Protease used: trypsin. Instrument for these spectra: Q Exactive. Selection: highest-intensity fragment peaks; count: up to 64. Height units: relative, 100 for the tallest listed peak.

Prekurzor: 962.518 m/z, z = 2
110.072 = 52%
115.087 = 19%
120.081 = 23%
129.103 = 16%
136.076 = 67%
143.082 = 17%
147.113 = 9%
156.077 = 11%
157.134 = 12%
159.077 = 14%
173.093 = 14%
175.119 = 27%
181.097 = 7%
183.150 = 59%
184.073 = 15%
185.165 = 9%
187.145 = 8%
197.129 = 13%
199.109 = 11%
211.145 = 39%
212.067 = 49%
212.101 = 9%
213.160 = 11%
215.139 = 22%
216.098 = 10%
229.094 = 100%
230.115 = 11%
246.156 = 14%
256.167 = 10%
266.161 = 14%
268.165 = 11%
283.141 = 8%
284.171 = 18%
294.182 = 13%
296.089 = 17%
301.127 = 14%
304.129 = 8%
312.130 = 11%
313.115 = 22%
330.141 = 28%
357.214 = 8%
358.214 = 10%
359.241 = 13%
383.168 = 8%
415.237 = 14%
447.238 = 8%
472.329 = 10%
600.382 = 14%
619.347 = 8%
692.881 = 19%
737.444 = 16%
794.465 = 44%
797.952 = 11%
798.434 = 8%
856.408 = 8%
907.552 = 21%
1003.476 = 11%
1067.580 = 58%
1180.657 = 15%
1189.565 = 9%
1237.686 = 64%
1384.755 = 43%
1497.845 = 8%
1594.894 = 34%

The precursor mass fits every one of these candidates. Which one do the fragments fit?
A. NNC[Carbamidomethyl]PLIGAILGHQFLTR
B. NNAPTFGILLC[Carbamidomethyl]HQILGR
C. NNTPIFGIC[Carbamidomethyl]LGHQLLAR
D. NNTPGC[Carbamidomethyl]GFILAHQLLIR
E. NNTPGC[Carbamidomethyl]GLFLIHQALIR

C

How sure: 0.99
Fragment ions: 229.094 b2 | 1237.686 y11 | 183.150 int PI-CO | 1067.580 y9 | 110.072 imm. H | 212.067 b2-NH3 | 794.465 y7 | 1384.755 y12 | 211.145 int PI | 1594.894 y14 | 330.141 b3 | 175.119 y1 | 120.081 imm. F | 313.115 b3-NH3 | 907.552 y8 | 692.881 y12++ | 737.444 y6 | 1180.657 y10 | 600.382 y5 | 415.237 int PIFG | 246.156 y2 | 359.241 y3 | 312.130 b3-H2O | 199.109 int TP | 797.952 y14++ | 472.329 y4 | 358.214 int PIF | 216.098 int NT | 619.347 y11++ | 1497.845 y13 | 181.097 int TP-H2O